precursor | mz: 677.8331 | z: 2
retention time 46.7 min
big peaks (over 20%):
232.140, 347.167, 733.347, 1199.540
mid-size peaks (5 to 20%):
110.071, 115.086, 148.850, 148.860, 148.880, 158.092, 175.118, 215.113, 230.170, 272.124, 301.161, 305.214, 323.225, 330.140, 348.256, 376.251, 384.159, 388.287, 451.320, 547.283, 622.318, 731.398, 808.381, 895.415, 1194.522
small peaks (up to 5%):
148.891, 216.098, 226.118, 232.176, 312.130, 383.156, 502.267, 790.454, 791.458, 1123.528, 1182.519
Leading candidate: (+304.21)-MEGGEVTGDR 65%; or (+304.21)-MEGGEVTDGR 25%
The peaks leave doubt about the order of one residue pair.
Precursor neutral mass: 1353.652 Da
Assigned peaks for the first candidate:
175.118,y1
347.167,y3
547.283,y5
733.347,y7
622.318,b3
808.381,b5
158.092,y1-NH3
330.140,y3-NH3
305.214,intact tag

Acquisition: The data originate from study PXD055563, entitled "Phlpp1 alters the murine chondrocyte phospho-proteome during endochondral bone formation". Biological source: Mus musculus. The sample: material: chondrocytes; extract: total protein (unenriched); fraction: 11. Proteolysis was carried out with trypsin. MS/MS acquired on Orbitrap Fusion Lumos.